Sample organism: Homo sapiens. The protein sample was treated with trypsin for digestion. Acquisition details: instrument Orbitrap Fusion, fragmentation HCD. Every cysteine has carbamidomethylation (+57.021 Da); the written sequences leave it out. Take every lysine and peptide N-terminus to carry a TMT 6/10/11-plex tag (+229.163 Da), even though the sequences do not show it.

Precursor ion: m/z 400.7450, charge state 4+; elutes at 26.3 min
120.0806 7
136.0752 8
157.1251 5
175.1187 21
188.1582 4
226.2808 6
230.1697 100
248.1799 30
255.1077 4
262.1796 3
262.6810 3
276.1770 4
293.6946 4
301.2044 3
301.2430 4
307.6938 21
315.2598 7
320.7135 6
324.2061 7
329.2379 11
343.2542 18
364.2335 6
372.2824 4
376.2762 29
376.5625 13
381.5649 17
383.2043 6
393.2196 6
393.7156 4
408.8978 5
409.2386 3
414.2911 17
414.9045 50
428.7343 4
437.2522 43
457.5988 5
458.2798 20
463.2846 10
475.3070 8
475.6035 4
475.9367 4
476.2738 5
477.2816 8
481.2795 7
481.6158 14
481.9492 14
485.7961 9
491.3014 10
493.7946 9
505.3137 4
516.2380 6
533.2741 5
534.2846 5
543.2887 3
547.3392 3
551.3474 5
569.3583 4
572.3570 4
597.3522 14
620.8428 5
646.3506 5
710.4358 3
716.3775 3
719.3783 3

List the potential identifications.
- IDRIPERDK (prob. 0.99)

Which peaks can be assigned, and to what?
intact tag at 230.1697, y5++ at 437.2522, y1 at 376.2762, b3++ at 307.6938, b2 at 458.2798, b1 at 343.2542, y7+++ at 381.5649, b3-NH3 at 597.3522, y2 at 491.3014, y6++ at 493.7946, b6++ at 477.2816, y3++ at 324.2061, a1 at 315.2598, b4++ at 364.2335, internal PER at 383.2043, y8-NH3++ at 620.8428, b8+++ at 408.8978, y5-NH3++ at 428.7343, b4-NH3 at 710.4358